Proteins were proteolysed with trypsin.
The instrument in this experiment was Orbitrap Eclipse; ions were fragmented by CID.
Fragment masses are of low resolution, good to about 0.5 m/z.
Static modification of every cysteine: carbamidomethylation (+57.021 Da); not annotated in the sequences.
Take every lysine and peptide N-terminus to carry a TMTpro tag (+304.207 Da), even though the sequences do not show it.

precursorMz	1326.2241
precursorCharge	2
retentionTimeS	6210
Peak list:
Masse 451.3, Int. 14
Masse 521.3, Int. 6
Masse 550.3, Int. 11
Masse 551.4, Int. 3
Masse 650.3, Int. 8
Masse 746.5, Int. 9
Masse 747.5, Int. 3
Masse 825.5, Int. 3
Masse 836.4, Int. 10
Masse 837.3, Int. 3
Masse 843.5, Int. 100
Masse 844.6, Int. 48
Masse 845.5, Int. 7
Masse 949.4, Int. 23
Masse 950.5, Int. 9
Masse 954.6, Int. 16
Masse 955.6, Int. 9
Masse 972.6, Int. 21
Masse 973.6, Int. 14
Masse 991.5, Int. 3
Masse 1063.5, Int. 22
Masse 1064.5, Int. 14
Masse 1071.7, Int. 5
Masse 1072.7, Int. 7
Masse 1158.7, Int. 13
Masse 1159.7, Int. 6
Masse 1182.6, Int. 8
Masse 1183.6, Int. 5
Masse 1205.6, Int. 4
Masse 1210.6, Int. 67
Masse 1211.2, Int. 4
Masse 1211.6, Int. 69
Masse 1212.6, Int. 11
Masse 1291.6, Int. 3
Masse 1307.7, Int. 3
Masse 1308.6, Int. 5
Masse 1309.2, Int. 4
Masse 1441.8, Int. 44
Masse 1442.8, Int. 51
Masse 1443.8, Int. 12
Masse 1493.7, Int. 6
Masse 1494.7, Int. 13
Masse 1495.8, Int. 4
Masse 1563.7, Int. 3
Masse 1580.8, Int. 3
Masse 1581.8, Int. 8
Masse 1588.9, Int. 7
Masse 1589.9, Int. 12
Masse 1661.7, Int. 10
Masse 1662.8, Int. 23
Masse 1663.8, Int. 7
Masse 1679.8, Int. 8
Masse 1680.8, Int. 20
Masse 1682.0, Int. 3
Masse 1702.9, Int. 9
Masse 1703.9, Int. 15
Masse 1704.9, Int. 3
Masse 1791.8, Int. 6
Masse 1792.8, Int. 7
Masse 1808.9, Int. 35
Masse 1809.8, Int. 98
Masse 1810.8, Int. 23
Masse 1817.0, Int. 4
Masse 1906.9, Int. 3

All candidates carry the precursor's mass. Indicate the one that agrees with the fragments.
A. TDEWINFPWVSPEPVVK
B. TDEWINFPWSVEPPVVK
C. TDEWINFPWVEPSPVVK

Final answer: B, TDEWINFPWSVEPPVVK.

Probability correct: 0.99
Peaks accounted for:
451.3	y1
550.3	y2
746.5	y4
843.5	y5
972.6	y6
1071.7	y7
1158.7	y8
1441.8	y10
1588.9	y11
1702.9	y12
521.3	b2
650.3	b3
836.4	b4
949.4	b5
1063.5	b6
1210.6	b7
1307.7	b8
1493.7	b9
1580.8	b10
1679.8	b11
1808.9	b12
825.5	y5-H2O
954.6	y6-H2O
1563.7	b10-NH3
1661.7	b11-H2O
1662.8	b11-NH3
1791.8	b12-NH3
1182.6	a7
551.4	y2 M+1
747.5	y4 M+1
837.3	b4 M+1
844.6	y5 M+1
950.5	b5 M+1
973.6	y6 M+1
1064.5	b6 M+1
1159.7	y8 M+1
1663.8	b11-NH3 M+1
1792.8	b12-NH3 M+1